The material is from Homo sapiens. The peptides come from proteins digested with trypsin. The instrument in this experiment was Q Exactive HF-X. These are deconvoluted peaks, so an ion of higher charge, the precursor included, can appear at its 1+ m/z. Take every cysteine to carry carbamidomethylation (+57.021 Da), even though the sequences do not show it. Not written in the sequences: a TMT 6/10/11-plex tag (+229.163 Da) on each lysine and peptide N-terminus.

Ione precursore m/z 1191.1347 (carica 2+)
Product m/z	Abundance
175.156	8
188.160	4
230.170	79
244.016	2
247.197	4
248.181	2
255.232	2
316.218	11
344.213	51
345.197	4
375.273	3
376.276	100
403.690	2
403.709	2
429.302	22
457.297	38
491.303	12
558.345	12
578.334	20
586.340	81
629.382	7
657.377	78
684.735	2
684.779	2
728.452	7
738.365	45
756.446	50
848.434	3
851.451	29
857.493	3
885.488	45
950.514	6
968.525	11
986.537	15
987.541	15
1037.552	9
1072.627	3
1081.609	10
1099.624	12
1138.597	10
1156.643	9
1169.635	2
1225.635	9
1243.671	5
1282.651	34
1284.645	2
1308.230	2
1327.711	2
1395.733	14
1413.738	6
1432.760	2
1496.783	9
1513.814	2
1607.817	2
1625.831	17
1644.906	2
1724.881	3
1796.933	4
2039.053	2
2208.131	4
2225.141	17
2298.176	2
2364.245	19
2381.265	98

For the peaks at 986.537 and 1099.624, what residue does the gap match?
Gap: 113.087 | Match: leucine or isoleucine (L/I) | Residue mass: 113.084

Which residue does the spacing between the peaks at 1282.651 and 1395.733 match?
Subtraction gives 113.082, which matches the residue mass of leucine or isoleucine (L/I) (113.084).

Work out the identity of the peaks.
230.170 = whole tag; 316.218 = a1; 344.213 = b1; 376.276 = y1; 429.302 = a2; 457.297 = b2; 491.303 = y2; 558.345 = a3; 578.334 = y3; 586.340 = b3; 629.382 = a4; 657.377 = b4; 728.452 = a5; 738.365 = y4; 756.446 = b5; 851.451 = y5; 857.493 = a6; 885.488 = b6; 950.514 = y6; 968.525 = b7-18; 986.537 = b7; 987.541 = b7+i; 1037.552 = y7; 1081.609 = b8-18; 1099.624 = b8; 1138.597 = y8; 1156.643 = b9; 1225.635 = y9; 1243.671 = b10; 1282.651 = y10; 1395.733 = y11; 1413.738 = b12-18; 1496.783 = y12; 1607.817 = y13-18; 1625.831 = y13; 1724.881 = y14; 2381.265 = parent

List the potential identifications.
NLEAVETLGSTSVICSDK (confident)

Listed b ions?
b1, b2, b3, b4, b5, b6, b7, b8, b9 and b10.

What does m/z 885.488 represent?
m/z 885.488 corresponds to b6, i.e. the first 6 residues (NLEAVE), charge 1+.

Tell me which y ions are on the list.
y1, y2, y3, y4, y5, y6, y7, y8, y9, y10, y11, y12, y13 and y14.

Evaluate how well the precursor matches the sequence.
Error -0.5 ppm vs. calculated m/z 1191.1353.